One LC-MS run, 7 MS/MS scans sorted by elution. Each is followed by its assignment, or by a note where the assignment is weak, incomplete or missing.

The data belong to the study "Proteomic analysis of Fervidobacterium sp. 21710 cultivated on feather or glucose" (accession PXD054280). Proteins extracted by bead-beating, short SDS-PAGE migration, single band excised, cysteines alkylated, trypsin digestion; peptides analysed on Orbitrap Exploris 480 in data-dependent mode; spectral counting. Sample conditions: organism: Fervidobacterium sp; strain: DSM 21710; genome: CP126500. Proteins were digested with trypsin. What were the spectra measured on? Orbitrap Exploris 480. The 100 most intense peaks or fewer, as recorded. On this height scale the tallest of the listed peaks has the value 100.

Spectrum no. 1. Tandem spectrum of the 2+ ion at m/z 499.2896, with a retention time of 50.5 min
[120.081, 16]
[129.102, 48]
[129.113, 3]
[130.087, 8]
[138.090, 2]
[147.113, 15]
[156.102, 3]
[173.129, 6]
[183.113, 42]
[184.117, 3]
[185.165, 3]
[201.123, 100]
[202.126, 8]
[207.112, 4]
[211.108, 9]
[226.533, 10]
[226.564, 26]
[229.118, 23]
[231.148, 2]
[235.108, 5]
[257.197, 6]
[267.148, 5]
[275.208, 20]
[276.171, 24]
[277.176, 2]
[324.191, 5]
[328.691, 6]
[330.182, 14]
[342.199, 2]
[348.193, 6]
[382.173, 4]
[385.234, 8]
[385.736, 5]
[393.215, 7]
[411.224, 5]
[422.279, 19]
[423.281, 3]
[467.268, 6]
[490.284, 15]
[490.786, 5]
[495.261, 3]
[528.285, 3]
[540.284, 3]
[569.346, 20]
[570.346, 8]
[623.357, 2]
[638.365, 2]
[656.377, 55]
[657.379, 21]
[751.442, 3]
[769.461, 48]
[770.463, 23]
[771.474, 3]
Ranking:
* EVLSFFKK	99%
Explained peaks: a2 = 201.123, y5 = 656.377, y6 = 769.461, y1-H2O = 129.102, internal FK = 276.171, y6 13C = 770.463, b2 = 229.118, y5 13C = 657.379, y2 = 275.208, y4 = 569.346, y3 = 422.279, F immonium = 120.081, prec-H2O²⁺ = 490.284, y1 = 147.113, internal LSF-H2O = 330.182, b2-H2O = 211.108, a2 13C = 202.126, y6²⁺ = 385.234, y1-NH3 = 130.087, y4 13C = 570.346, y2-H2O = 257.197, y5²⁺ = 328.691, internal LSF = 348.193, internal SF = 235.108, b3-H2O = 324.191, y6²⁺ 13C = 385.736, b4-H2O = 411.224, prec-H2O²⁺ 13C = 490.786, internal SF-CO = 207.112, internal LSFF = 495.261, y3 13C = 423.281, internal FK 13C = 277.176, y5-H2O = 638.365, b3 = 342.199

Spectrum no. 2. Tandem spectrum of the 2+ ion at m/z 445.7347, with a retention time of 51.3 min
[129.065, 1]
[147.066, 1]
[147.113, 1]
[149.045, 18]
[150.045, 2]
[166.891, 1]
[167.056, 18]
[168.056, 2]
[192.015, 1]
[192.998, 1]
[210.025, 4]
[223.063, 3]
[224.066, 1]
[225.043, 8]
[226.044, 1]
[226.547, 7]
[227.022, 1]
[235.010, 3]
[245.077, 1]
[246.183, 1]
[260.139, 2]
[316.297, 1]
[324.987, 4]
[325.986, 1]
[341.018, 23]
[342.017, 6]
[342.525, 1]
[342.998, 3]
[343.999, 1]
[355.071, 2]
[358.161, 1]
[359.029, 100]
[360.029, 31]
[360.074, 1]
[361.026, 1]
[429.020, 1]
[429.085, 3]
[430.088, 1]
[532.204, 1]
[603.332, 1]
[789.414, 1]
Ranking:
* TWDELVK	90%
Explained peaks: a2 = 260.139, y5 = 603.332, y1 = 147.113, y6 = 789.414, y2 = 246.183, b4 = 532.204

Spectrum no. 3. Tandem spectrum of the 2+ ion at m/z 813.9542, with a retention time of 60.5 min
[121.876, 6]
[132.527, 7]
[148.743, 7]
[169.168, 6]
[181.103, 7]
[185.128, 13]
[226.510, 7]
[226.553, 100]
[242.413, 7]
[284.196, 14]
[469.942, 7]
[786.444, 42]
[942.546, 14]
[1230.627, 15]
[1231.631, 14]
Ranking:
* AIVIC[Carbamidomethyl]QGVPGTTAAIR	90%
Explained peaks: y8 = 786.444, y12 = 1230.627, y12 13C = 1231.631, b3 = 284.196, b2 = 185.128

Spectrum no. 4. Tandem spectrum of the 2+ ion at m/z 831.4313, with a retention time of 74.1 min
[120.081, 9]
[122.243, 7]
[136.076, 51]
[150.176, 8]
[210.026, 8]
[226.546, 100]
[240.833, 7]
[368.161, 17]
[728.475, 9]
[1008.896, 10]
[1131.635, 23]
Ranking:
* FGYYSNTTGLQAVLK	60%
Explained peaks: Y immonium = 136.076, y11 = 1131.635, b3 = 368.161, F immonium = 120.081, y7 = 728.475

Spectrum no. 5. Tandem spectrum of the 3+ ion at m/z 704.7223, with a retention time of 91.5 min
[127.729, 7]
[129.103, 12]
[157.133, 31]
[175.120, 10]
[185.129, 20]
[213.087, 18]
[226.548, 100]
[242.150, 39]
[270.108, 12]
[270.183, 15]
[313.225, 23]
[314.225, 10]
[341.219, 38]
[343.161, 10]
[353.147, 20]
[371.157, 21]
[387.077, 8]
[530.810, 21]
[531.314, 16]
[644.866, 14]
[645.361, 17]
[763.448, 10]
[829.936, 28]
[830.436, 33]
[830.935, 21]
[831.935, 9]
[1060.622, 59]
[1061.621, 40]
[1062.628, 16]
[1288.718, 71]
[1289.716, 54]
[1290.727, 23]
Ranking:
* AIGVLPDGTPMPSIFEIAKR	90%
Explained peaks: y11 = 1288.718, y9 = 1060.622, y11 13C = 1289.716, y9 13C = 1061.621, b3 = 242.150, b4 = 341.219, y15²⁺ 13C = 830.436, a2 = 157.133, y15²⁺ = 829.936, a4 = 313.225, y11 13C2 = 1290.727, y9²⁺ = 530.810, internal PDGT = 371.157, y15²⁺ 13C2 = 830.935, b2 = 185.129, internal PD = 213.087, y11²⁺ 13C = 645.361, y9 13C2 = 1062.628, y9²⁺ 13C = 531.314, internal IGV = 270.183, y11²⁺ = 644.866, internal PDG = 270.108, y1 = 175.120, y6 = 763.448

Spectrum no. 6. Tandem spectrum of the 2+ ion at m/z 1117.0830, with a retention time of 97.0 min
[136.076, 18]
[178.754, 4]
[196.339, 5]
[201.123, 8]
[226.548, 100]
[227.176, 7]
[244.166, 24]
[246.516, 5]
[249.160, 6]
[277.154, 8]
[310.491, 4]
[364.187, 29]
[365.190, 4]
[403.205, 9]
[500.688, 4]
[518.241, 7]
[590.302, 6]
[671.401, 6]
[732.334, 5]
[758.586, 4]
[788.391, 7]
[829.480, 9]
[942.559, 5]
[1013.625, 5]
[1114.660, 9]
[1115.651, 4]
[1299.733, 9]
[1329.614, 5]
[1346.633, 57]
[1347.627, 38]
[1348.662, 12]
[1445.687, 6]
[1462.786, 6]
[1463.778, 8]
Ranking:
* SLYIMYYNATALSAAGISVPK	90%
Explained peaks: b3 = 364.187, y2 = 244.166, Y immonium = 136.076, y9 = 829.480, y14 = 1299.733, y12 = 1114.660, b2 = 201.123, y15 13C = 1463.778, y7 = 671.401, y15 = 1462.786, b5-H2O = 590.302, y10 = 942.559, b3 13C = 365.190

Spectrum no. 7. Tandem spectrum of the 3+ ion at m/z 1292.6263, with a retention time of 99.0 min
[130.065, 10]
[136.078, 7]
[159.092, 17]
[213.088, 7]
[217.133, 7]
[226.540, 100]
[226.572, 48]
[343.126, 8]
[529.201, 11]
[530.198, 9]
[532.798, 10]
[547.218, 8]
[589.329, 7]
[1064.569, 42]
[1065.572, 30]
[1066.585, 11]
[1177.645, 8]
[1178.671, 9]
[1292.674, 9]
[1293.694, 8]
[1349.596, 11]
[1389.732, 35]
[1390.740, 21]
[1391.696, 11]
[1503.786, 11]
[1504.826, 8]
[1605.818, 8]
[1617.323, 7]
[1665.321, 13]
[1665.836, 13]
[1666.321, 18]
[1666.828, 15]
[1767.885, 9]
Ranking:
* WSDGTPFTADDVVFTLNEIYTNPDIPSSYKDVIR	60%
Explained peaks: y9 = 1064.569, y12 = 1389.732, y9 13C = 1065.572, y12 13C = 1390.740, W immonium = 159.092, y29²⁺ = 1665.321, y29²⁺ 13C = 1665.836, y13 = 1503.786, b5-H2O = 529.201, y9 13C2 = 1066.585, y9²⁺ = 532.798, y15 = 1767.885, b5 = 547.218, y10 = 1177.645, internal PD = 213.088, y10²⁺ = 589.329, Y immonium = 136.078